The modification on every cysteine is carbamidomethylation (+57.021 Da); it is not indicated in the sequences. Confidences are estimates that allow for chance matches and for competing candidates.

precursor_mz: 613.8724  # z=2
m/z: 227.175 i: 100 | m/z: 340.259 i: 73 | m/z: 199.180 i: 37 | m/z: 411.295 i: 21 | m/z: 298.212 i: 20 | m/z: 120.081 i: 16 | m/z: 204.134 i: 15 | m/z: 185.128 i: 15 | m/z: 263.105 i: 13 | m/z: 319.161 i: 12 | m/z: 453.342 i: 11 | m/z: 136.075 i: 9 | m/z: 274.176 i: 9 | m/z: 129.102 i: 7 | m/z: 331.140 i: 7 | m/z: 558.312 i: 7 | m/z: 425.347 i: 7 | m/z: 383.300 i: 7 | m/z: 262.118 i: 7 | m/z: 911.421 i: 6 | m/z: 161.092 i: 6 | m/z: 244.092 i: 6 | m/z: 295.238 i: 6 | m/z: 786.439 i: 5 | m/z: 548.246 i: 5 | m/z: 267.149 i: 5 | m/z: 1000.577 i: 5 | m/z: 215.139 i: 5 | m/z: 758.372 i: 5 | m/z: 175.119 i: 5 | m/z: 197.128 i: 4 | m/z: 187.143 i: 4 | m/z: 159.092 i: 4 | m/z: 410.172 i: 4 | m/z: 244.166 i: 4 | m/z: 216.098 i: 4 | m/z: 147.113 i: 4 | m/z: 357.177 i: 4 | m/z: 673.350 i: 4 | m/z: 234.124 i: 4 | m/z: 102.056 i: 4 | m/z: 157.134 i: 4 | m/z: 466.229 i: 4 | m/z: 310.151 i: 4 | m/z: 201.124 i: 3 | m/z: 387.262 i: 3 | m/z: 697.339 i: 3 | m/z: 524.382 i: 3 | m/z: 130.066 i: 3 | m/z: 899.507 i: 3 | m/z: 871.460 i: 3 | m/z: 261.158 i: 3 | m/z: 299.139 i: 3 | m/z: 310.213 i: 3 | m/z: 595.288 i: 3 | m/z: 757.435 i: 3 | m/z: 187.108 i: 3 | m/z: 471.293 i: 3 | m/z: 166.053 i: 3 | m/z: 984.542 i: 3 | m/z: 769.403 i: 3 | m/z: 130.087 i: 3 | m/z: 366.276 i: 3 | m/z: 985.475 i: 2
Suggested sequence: LLTLLDSPINK
Match probability: 99%
PTMs: none
Theoretical neutral mass: 1225.7282 Da
Share of listed intensity explained: 32%
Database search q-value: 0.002
Peptide ends: one end was not made by the enzyme
Stretches of unproven order: D6-S7, P8-I9
Ion assignments: b2 227.175; a2 199.180; y1-H2O 129.102; y7 786.439; y9 1000.577; y1 147.113; y6 673.350; y8 899.507; y2 261.158; b3-H2O 310.213; y4 471.293; y7-NH3 769.403; y1-NH3 130.087

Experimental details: Protease used: trypsin. Fragment ions were generated by HCD.